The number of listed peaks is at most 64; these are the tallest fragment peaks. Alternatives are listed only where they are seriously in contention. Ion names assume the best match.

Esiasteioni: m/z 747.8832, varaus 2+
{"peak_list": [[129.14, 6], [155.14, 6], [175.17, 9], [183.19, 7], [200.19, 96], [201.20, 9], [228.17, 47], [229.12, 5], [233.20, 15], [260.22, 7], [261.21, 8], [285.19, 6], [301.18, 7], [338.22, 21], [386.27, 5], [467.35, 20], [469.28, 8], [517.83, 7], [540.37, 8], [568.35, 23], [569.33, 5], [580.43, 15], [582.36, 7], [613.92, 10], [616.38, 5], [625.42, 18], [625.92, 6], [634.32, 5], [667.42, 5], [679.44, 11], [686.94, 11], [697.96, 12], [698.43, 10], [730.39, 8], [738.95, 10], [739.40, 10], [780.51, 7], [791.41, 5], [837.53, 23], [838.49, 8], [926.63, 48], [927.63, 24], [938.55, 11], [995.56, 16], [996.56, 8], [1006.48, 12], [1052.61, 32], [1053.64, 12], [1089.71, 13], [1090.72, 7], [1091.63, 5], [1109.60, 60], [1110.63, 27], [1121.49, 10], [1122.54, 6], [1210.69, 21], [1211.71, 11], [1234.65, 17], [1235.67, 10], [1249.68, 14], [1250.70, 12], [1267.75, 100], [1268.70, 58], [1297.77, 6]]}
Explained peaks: {"y1 +R": 175.17, "y2 +Y": 338.22, "y3 +E": 467.35, "y4 +I": 580.43, "y5 +V": 679.44, "y6 +T": 780.51, "y7 +G": 837.53, "y8 +T": 938.55, "y9 +G": 995.56, "y10 +G": 1052.61, "y11 +G": 1109.60, "y12 +T": 1210.69, "y13 +G": 1267.75, "y13(2+)": 634.32, "b2 +NI": 228.17, "b3 +G": 285.19, "b4 +T": 386.27, "y10-18(2+)": 517.83, "y13-18": 1249.68, "y13-18(2+)": 625.42, "b7-17": 540.37, "b9-17": 698.43, "a2": 200.19, "parent-18(2+)": 738.95, "y7 isotope": 838.49, "y9 isotope": 996.56, "y10 isotope": 1053.64, "y11 isotope": 1110.63, "y12 isotope": 1211.71, "y13 isotope": 1268.70}
Ranking:
#1 NIGTGGGTGTVIEYR, probability 99%
Mods: none
Elemental formula: C63H103N19O23
Backbone bonds with an ion: 13 of 14
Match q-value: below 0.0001
Source protein: 3-isopropylmalate dehydratase (Nmar_0422, A9A5B9)
Residues: 192-206
Taxon: Nitrosopumilus maritimus

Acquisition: Taxon: Nitrosopumilus maritimus SCM1. Recorded for this sample: strain: SCM1; material: whole cells; medium: trace metal clean medium with 1 mM ammonia. The enzyme used for digestion was trypsin. Measured on Orbitrap Fusion. Fragment masses are of low resolution, good to about 0.5 m/z.